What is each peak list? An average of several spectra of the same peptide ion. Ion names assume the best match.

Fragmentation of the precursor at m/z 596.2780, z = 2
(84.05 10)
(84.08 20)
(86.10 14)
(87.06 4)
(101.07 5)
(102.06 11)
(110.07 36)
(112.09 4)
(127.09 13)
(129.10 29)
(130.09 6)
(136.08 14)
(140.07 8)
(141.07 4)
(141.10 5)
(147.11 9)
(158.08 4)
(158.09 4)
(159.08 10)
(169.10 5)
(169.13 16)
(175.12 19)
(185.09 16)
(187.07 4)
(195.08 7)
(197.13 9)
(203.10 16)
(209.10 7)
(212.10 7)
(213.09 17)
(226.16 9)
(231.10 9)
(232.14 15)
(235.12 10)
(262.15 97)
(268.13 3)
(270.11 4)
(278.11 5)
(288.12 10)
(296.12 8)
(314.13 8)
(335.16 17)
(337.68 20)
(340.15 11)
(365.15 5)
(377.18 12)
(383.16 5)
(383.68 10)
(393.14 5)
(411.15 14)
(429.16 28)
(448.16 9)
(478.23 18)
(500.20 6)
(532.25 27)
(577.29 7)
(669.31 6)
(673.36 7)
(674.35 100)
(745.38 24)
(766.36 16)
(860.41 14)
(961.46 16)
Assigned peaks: 175.12 y1 +R | 262.15 y2 +S | 377.18 y3 +N(deam) | 478.23 y4 +T | 577.29 y5 +V | 674.35 y6 +P | 337.68 y6^2+ | 745.38 y7 +A | 860.41 y8 +D | 961.46 y9 +T | 231.10 b2 +ET | 158.09 y1-17 | 213.09 b2-18 | 314.13 b3-18 | 429.16 b4-18 | 500.20 b5-18 | 102.06 a1 | 203.10 a2 | 141.10 internal AP-28 | 159.08 internal DA-28 | 169.10 internal AP | 169.13 internal PV-28 | 187.07 internal DA | 197.13 internal PV | 270.11 internal TDA-18 | 288.12 internal TDA | 84.05 imm. E-18 | 112.09 imm. R-17
Leading candidate: ETTDAPVTN(deam)SR, very high
Monoisotopic mass: 1190.5415 Da; Matched intensity: 57%; From protein: Negative regulator of flagellin synthesis (flgM, P0AEM4); Residues whose order the peaks leave open: E1-T2

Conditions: The sample under study is from Escherichia coli. Fragmentation | HCD.